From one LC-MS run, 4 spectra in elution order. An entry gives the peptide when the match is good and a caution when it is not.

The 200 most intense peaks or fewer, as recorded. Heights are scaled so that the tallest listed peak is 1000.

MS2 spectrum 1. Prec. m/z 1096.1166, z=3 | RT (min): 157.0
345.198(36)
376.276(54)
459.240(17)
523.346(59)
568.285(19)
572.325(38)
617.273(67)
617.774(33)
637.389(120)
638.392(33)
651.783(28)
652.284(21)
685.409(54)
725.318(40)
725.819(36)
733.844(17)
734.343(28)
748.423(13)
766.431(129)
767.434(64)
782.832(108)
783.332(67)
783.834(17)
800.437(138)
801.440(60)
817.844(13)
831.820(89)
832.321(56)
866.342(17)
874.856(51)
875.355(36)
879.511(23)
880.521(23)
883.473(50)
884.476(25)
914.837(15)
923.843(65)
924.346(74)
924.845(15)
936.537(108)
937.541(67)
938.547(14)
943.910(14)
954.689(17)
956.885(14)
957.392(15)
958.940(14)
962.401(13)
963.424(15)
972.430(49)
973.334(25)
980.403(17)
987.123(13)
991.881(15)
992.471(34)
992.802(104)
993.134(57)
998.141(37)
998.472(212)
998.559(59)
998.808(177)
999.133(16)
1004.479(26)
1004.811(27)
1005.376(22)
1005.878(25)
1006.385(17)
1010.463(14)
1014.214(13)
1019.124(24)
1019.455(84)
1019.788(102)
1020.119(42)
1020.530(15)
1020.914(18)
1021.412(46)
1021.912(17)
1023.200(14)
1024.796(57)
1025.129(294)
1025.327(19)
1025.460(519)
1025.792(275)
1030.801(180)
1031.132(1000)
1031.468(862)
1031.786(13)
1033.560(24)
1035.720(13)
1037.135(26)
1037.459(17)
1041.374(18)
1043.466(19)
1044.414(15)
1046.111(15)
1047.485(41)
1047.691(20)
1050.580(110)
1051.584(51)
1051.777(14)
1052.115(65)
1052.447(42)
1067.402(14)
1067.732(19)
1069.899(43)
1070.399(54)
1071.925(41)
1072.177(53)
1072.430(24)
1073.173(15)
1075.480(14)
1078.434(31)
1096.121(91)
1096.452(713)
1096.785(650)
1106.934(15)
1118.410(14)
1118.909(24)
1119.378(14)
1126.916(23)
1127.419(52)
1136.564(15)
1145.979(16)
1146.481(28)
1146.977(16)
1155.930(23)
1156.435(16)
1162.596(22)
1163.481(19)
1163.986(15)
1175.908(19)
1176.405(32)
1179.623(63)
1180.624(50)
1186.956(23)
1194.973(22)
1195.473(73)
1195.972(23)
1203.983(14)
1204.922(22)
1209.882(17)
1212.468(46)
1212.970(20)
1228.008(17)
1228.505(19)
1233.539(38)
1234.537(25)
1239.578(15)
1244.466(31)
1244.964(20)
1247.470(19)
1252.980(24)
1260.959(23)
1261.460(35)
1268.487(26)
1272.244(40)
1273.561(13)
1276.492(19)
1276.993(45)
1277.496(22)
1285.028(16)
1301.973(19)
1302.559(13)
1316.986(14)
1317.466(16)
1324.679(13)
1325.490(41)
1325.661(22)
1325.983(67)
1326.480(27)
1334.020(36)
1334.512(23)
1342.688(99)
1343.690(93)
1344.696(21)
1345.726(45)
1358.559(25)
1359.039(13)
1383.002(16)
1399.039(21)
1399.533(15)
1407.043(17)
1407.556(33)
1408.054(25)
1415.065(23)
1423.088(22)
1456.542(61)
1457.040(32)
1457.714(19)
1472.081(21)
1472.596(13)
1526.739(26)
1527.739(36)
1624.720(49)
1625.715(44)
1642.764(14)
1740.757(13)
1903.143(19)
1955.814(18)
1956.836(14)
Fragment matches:
376.276,y1+ +K(tmt)
523.346,y2+ +F
637.389,y3+ +N
766.431,y4+ +E
879.511,y5+ +L
936.537,y6+ +G
1050.580,y7+ +N
1179.623,y8+ +E
1342.688,y9+ +Y
1457.714,y10+ +D
1624.720,y11+ +S(ph)
943.910,y13++ +FD
345.198,b1+ +(tmt)-D
459.240,b2+ +N
572.325,b3+ +L
685.409,b4+ +L
800.437,b5+ +D
1233.539,b8+ +T(ph)HD
617.273,b8++
831.820,b11++ +S(ph)FD
1175.908,b16++
1260.959,b18++ +GL
1325.490,b19++ +E
748.423,y4-H2O+
1033.560,y7-NH3+
1162.596,y8-NH3+
1324.679,y9-H2O+
1325.661,y9-NH3+
1526.739,y11-H3PO4+
1955.814,y14-H3PO4+
1194.973,y17-H3PO4++
883.473,b6-H3PO4+
1020.530,b7-H3PO4+
568.285,b8-H3PO4++
1302.559,b9-H3PO4+
651.783,b9-H3PO4++
725.318,b10-H3PO4++
782.832,b11-H3PO4++
923.843,b13-H3PO4++
1005.376,b14-H3PO4++
1069.899,b15-H3PO4++
1126.916,b16-H3PO4++
1276.492,b19-H3PO4++
1407.043,b21-H3PO4++
1096.121,p+++
617.774,b8++ isotope
638.392,y3+ isotope
652.284,b9-H3PO4++ isotope
725.819,b10-H3PO4++ isotope
767.434,y4+ isotope
783.332,b11-H3PO4++ isotope
783.834,b11-H3PO4++ 2nd isotope
801.440,b5+ isotope
832.321,b11++ isotope
880.521,y5+ isotope
884.476,b6-H3PO4+ isotope
924.346,b13-H3PO4++ isotope
924.845,b13-H3PO4++ 2nd isotope
937.541,y6+ isotope
938.547,y6+ 2nd isotope
1005.878,b14-H3PO4++ isotope
1006.385,b14-H3PO4++ 2nd isotope
1051.584,y7+ isotope
1070.399,b15-H3PO4++ isotope
1127.419,b16-H3PO4++ isotope
1176.405,b16++ isotope
1180.624,y8+ isotope
1234.537,b8+ isotope
1261.460,b18++ isotope
1276.993,b19-H3PO4++ isotope
1277.496,b19-H3PO4++ 2nd isotope
1325.983,b19++ isotope
1326.480,b19++ 2nd isotope
1343.690,y9+ isotope
1344.696,y9+ 2nd isotope
1407.556,b21-H3PO4++ isotope
1408.054,b21-H3PO4++ 2nd isotope
1527.739,y11-H3PO4+ isotope
1625.715,y11+ isotope
Likeliest peptide: (tmt)-DNLLDT(ph)HDS(ph)FDS(ph)DYENGLENFK(tmt)
Estimated confidence: firm
Calculated mass: 3285.3235 Da; Precursor error: +1.4 ppm; Cleavages seen: 18 of 21; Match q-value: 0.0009

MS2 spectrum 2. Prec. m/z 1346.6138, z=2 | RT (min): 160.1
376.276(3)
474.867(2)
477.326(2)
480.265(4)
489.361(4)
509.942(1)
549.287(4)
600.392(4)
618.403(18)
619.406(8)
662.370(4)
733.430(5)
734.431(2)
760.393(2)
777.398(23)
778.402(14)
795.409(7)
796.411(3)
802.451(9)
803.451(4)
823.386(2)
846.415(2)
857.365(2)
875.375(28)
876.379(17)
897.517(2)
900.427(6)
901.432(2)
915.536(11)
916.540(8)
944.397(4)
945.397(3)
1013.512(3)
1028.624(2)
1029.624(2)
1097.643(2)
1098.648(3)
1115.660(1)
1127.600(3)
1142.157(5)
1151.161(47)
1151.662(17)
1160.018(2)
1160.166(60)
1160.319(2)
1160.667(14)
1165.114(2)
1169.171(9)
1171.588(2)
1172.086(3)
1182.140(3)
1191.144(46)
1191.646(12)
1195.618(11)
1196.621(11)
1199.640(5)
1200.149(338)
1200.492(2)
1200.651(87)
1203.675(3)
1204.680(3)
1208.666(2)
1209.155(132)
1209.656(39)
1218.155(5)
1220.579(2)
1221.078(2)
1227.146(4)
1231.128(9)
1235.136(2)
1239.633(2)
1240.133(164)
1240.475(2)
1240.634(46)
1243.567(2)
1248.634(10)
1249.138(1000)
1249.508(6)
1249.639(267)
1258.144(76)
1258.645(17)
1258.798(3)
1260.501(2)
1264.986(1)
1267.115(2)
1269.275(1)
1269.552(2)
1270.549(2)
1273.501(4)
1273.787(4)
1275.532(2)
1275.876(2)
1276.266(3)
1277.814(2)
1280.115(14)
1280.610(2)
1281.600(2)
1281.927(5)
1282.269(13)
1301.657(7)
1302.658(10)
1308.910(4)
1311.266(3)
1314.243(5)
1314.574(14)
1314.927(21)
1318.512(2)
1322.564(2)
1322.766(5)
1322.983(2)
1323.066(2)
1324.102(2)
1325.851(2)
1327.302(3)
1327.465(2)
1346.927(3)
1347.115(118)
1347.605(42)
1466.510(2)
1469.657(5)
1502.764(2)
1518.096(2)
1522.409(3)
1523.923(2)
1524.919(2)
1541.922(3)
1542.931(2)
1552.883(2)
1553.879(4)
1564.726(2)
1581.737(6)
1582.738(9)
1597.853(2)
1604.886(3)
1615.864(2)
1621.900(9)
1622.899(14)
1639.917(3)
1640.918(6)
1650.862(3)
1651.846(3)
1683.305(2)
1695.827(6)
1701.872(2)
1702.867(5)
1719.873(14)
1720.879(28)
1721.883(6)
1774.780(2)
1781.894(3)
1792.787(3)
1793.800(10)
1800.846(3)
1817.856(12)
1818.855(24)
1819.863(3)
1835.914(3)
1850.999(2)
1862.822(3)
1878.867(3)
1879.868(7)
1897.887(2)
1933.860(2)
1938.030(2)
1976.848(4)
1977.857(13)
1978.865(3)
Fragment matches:
376.276,y1+ +K(tmt)
489.361,y2+ +L
618.403,y3+ +E
733.430,y4+ +D
900.427,y5+ +S(ph)
1013.512,y6+ +I
1650.862,y9+ +K(tmt)S(ph)I
1817.856,y10+ +S(ph)
875.375,b5+
1792.787,b10+
600.392,y3-H2O+
802.451,y5-H3PO4+
915.536,y6-H3PO4+
1028.624,y7-H3PO4+
1195.618,y8-H3PO4+
1552.883,y9-H3PO4+
1719.873,y10-H3PO4+
1800.846,y10-NH3+
549.287,b3-H3PO4+
662.370,b4-H3PO4+
777.398,b5-H3PO4+
857.365,b5-H2O+
944.397,b6-H3PO4+
1301.657,b7-H3PO4+
1581.737,b9-H3PO4+
1774.780,b10-H2O+
1976.848,b12-H3PO4+
619.406,y3+ isotope
734.431,y4+ isotope
778.402,b5-H3PO4+ isotope
803.451,y5-H3PO4+ isotope
876.379,b5+ isotope
901.432,y5+ isotope
916.540,y6-H3PO4+ isotope
945.397,b6-H3PO4+ isotope
1196.621,y8-H3PO4+ isotope
1302.658,b7-H3PO4+ isotope
1553.879,y9-H3PO4+ isotope
1582.738,b9-H3PO4+ isotope
1818.855,y10+ isotope
1819.863,y10+ 2nd isotope
Likeliest peptide: (tmt)-S(ph)YSLDS(ph)K(tmt)S(ph)IIS(ph)DELK(tmt)
Estimated confidence: tentative
Close rivals: (tmt)-SYS(ph)LDS(ph)K(tmt)S(ph)IIS(ph)DELK(tmt), speculative
The doubt is over which residue is modified.

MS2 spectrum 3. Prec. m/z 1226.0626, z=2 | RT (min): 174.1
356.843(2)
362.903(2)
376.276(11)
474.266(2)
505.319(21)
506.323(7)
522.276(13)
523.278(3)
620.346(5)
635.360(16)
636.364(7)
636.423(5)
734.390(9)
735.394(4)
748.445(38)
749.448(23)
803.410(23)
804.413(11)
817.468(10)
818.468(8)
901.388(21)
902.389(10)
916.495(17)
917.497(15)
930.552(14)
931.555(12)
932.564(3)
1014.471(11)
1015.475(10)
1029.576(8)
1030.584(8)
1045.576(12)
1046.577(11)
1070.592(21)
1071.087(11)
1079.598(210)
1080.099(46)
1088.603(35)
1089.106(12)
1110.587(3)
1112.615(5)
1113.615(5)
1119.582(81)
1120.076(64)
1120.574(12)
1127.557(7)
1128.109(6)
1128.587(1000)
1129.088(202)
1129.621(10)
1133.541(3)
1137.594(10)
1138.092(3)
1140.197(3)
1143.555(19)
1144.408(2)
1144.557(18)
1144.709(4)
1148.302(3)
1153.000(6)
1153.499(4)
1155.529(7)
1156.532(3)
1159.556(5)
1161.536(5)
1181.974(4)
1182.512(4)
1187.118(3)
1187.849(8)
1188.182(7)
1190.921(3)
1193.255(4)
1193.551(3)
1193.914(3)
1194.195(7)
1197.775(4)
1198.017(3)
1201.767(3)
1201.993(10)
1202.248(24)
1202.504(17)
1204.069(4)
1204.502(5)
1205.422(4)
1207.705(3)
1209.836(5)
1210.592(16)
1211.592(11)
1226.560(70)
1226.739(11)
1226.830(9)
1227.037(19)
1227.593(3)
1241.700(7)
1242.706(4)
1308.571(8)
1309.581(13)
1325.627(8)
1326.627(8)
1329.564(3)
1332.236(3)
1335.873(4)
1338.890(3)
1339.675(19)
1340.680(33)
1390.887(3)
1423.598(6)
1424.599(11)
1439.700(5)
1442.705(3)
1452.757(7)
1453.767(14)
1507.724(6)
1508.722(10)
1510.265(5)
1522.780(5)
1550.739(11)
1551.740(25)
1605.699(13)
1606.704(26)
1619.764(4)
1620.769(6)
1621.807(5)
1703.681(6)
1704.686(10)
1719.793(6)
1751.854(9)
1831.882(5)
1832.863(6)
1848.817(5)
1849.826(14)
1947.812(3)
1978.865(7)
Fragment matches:
376.276,y1+ +K(tmt)
505.319,y2+ +E
620.346,y3+ +D
734.390,y4+ +N
901.388,y5+ +S(ph)
1014.471,y6+ +L
1127.557,y7+ +L
1308.571,y8+ +T(ph)
1423.598,y9+ +D
1703.681,y11+ +S(ph)L
522.276,b2+ +(tmt)-YE
635.360,b3+ +L
748.445,b4+ +I
1143.555,b7+ +S(ph)LD
1550.739,b10+ +T(ph)LL
803.410,y5-H3PO4+
916.495,y6-H3PO4+
1029.576,y7-H3PO4+
1210.592,y8-H3PO4+
1325.627,y9-H3PO4+
1605.699,y11-H3PO4+
1831.882,y13-H3PO4+
817.468,b5-H3PO4+
930.552,b6-H3PO4+
1045.576,b7-H3PO4+
1339.675,b9-H3PO4+
1452.757,b10-H3PO4+
1619.764,b11-H3PO4+
1848.817,b13-H3PO4+
506.323,y2+ isotope
523.278,b2+ isotope
636.364,b3+ isotope
735.394,y4+ isotope
749.448,b4+ isotope
804.413,y5-H3PO4+ isotope
818.468,b5-H3PO4+ isotope
902.389,y5+ isotope
917.497,y6-H3PO4+ isotope
931.555,b6-H3PO4+ isotope
932.564,b6-H3PO4+ 2nd isotope
1015.475,y6+ isotope
1030.584,y7-H3PO4+ isotope
1046.577,b7-H3PO4+ isotope
1144.557,b7+ isotope
1211.592,y8-H3PO4+ isotope
1326.627,y9-H3PO4+ isotope
1620.769,b11-H3PO4+ isotope
1704.686,y11+ isotope
Likeliest peptide: (tmt)-YELIS(ph)LDT(ph)LLS(ph)NDEK(tmt)
Estimated confidence: firm
Calculated mass: 2450.1078 Da; Precursor error: +1.2 ppm; Cleavages seen: 12 of 14; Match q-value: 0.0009

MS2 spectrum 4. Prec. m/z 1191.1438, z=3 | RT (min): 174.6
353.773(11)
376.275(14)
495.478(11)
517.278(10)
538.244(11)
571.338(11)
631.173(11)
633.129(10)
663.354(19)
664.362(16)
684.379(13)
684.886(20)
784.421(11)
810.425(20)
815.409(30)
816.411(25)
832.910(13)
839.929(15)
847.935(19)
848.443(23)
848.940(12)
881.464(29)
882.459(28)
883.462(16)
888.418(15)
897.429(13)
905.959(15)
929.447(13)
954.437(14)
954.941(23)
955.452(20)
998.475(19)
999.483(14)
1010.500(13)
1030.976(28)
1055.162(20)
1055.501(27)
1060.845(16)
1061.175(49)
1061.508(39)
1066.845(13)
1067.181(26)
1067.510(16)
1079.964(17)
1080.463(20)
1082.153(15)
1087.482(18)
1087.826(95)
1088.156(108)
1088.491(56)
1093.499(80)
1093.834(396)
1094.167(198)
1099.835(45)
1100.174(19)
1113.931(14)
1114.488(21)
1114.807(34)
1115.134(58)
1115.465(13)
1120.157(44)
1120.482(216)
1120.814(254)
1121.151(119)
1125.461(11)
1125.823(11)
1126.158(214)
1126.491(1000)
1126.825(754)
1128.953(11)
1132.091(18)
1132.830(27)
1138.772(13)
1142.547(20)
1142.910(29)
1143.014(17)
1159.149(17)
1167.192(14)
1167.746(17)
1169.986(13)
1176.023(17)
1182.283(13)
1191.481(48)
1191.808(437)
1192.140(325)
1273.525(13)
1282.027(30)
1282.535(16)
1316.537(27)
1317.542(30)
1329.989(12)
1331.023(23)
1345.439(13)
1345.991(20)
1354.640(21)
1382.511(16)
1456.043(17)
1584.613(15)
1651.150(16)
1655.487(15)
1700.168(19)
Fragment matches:
663.354,y5+
810.425,y6+ +F
881.464,y7+ +A
1010.500,y8+ +E
684.379,y9++ +K(tmt)
954.437,y13++
571.338,b3+ +(tmt)-INN
815.409,b5+ +ED
929.447,b6+ +N
1316.537,b9+ +S(ph)GY
1345.991,b17++
847.935,y12-H3PO4++
888.418,y12-NH3++
998.475,b7-H3PO4+
664.362,y5+ isotope
684.886,y9++ isotope
816.411,b5+ isotope
848.443,y12-H3PO4++ isotope
848.940,y12-H3PO4++ 2nd isotope
954.941,y13++ isotope
999.483,b7-H3PO4+ isotope
1317.542,b9+ isotope
Likeliest peptide: (tmt)-INNEDNS(ph)GYS(ph)T(ph)DES(ph)EK(tmt)EAFNNLFR
Estimated confidence: fair
Close rivals: (tmt)-INNEDNSGY(ph)S(ph)T(ph)DES(ph)EK(tmt)EAFNNLFR, speculative; (tmt)-INNEDNS(ph)GY(ph)S(ph)TDES(ph)EK(tmt)EAFNNLFR, speculative; (tmt)-INNEDNS(ph)GY(ph)ST(ph)DES(ph)EK(tmt)EAFNNLFR, speculative
The doubt is over which residue is modified.

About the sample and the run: The biological source of the sample is Plasmodium falciparum 3D7. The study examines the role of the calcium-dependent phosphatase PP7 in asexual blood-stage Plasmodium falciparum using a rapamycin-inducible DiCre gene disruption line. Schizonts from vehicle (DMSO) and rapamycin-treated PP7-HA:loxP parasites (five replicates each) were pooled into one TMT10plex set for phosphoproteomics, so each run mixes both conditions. Protease used: trypsin. The peptide ions were fragmented by CID; the mass spectrometer was Orbitrap Eclipse.